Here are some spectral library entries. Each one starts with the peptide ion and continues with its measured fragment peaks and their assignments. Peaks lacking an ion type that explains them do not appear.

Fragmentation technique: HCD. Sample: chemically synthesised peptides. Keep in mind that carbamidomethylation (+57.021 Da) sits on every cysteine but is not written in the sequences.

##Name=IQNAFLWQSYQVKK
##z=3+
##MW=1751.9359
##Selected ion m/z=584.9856
mass/charge|RelativeIntensity|ion
120.081|35|imm(F)
129.102|117|y1-H2O
136.076|28|imm(Y)
147.113|47|y1
159.092|54|imm(W)
225.124|69|b2-NH3
242.150|242|b2
333.157|43|NAF internal
356.193|27|b3
533.794|55|y8^2+
547.290|62|y13^3+
557.265|38|b5-NH3
574.301|38|b5
579.312|239|parent-NH3^3+
590.327|43|y9^2+
663.864|97|y10^2+
687.386|33|b6
699.385|98|y11^2+
747.393|27|y12-H2O^2+
747.888|53|y12-NH3^2+
752.428|65|y6
756.404|999|y12^2+
811.923|205|y13-NH3^2+
820.434|339|y13^2+
880.494|62|y7
1066.572|46|y8
P(correct): 0.99

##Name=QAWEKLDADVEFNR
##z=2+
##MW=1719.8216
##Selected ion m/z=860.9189
mass/charge|RelativeIntensity|ion
159.091|23|imm(W)
175.118|25|y1
200.102|23|b2
316.130|16|WE internal
369.155|17|b3-NH3
386.182|29|b3
436.229|18|y3
515.225|32|b4
565.275|19|y4
603.809|21|y10^2+
625.310|11|b5-H2O
643.320|12|b5
664.339|50|y5
668.336|17|y11^2+
738.395|13|b6-H2O
739.381|21|b6-NH3
756.406|18|b6
761.370|99|y12^2+
779.368|18|y6
850.401|53|y7
851.913|346|parent-H2O^2+
852.408|999|parent-NH3^2+
871.430|25|b7
965.430|102|y8
1040.475|13|b9-NH3
1057.497|22|b9
1078.517|114|y9
1206.611|63|y10
1335.654|42|y11
1521.739|15|y12
P(correct): 0.99

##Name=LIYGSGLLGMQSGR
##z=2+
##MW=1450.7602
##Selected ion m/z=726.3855
mass/charge|RelativeIntensity|ion
136.075|480|imm(Y)
158.092|56|y1-NH3
171.113|28|GL internal
175.118|152|y1
199.180|999|a2
221.092|121|YG internal
227.175|314|b2
232.140|54|y2
240.135|37|SGL-H2O internal
249.159|52|IY-CO internal
258.145|62|SGL internal
277.152|40|IY internal
284.197|35|GLL internal
290.113|51|YGS-H2O internal
302.147|49|y3-NH3
308.124|57|YGS internal
315.165|83|GSGL internal
317.128|41|GMQ internal
319.171|109|y3
334.176|43|IYG internal
347.137|45|MQS internal
430.206|69|y4-NH3
447.225|78|y4
573.301|50|b6-H2O
578.270|102|y5
618.264|68|y6-NH3
635.291|715|y6
731.353|33|y7-NH3
748.376|571|y7
861.457|144|y8
918.480|322|y9
1005.514|250|y10
1044.526|53|y11-H2O
1062.532|633|y11
1207.589|48|y12-H2O
1208.568|50|y12-NH3
1225.595|902|y12
P(correct): 0.99

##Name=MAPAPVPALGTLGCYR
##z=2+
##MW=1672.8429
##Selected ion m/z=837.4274
mass/charge|RelativeIntensity|ion
104.053|22|imm(M)
136.076|23|imm(Y)
141.102|293|AP-CO internal
169.097|580|AP internal
169.133|358|PV-CO internal
175.089|99|a2
175.118|80|y1
197.128|137|PV internal
203.084|119|b2
240.133|69|APA internal
266.150|176|PAP internal
268.165|42|APV internal
282.125|20|b3-H2O
282.180|70|PAL internal
294.182|20|PVP internal
300.137|200|b3
321.156|20|y2-NH3
338.184|25|y2
339.203|19|PALG internal
343.178|28|a4
365.218|125|PAPV internal
371.175|30|b4
440.246|29|PALGT internal
468.219|19|b5
535.322|32|PVPALG internal
554.282|115|y10^2+
555.231|71|y4
668.319|54|y5
769.364|49|y6
809.355|19|y7-NH3
826.385|249|y7
939.467|166|y8
1010.503|111|y9
1089.552|34|y10-H2O
1090.532|80|y10-NH3
1107.558|999|y10
1206.629|61|y11
1286.646|24|y12-NH3
1303.677|418|y12
1374.710|67|y13
1471.756|39|y14
P(correct): 0.99